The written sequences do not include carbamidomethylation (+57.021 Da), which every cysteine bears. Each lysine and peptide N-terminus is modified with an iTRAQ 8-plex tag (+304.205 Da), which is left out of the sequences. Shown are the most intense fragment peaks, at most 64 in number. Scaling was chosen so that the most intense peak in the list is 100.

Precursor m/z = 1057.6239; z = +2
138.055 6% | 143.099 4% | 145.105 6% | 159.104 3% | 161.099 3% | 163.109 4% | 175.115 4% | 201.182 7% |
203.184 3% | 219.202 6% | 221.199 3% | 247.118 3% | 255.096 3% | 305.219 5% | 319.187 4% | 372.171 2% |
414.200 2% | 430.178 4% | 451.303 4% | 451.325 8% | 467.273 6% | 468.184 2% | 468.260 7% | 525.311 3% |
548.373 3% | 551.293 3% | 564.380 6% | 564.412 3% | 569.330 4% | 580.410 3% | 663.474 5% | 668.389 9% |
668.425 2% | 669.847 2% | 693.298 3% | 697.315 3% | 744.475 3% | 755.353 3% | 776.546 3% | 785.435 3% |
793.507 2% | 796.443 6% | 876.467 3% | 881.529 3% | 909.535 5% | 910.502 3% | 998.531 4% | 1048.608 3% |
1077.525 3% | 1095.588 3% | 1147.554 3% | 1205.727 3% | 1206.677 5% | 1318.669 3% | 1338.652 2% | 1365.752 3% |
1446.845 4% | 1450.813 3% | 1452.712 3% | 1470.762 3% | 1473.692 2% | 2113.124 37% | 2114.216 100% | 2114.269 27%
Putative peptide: YTVQLGENELVLK
How sure: 90%
Mods: only the fixed ones
Precursor error: +4.2 ppm
Matched intensity: 14%
Observed mass: 2113.233 Da
Order not shown by the fragments: Y1-T2, G6-E7, N8-E9
Explained peaks:
y1+: 451.325
y2+: 564.412
b2+: 569.330
y3+: 663.474
b3+: 668.389
y4+: 776.546
b4+: 796.443
b5+: 909.535
precursor-H2O++: 1048.608
b7+: 1095.588
y8+: 1205.727
y10+: 1446.845

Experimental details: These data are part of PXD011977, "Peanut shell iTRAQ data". Organism(s): Arachis hypogaea. Recorded for this sample: run type: fraction series; material: shell; extract: high-pH reversed-phase peptide fraction; itraq channels: mixed treatment conditions. The peptides result from digestion with trypsin. The mass spectrometer used for acquisition was TripleTOF 5600.